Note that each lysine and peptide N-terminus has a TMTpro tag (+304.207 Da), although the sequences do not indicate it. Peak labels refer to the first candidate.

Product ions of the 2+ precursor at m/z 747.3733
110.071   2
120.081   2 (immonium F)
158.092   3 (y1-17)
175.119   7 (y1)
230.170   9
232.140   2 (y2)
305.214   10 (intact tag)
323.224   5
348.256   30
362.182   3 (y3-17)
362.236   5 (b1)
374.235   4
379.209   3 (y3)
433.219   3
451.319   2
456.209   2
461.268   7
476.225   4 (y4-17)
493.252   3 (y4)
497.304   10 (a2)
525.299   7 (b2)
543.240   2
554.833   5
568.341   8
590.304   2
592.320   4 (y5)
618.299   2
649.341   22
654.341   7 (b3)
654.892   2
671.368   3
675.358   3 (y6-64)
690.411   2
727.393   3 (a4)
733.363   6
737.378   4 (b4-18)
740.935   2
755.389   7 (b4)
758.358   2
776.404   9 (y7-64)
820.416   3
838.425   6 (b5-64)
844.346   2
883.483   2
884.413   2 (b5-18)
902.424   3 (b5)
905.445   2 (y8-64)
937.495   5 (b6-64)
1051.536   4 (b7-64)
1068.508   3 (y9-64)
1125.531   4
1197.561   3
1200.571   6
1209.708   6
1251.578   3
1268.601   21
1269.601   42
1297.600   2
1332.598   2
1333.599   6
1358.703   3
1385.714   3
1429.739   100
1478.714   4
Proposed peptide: GYETM(ox)VNFGR
Estimated confidence: confident, 99%
Chemical formula: C59[13C]7H101N15[15N]2O20S
Error: +1.0 ppm
Matched intensity: 27%
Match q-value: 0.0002
From protein: Receptor expression-enhancing protein 3 (Reep3, Q99KK1)
Taxon: Mus musculus
Order taken from the database: none

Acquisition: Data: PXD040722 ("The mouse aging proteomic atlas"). The origin of the sample is Mus musculus. Protease for the digest: trypsin. Instrument of acquisition: Orbitrap Fusion Lumos.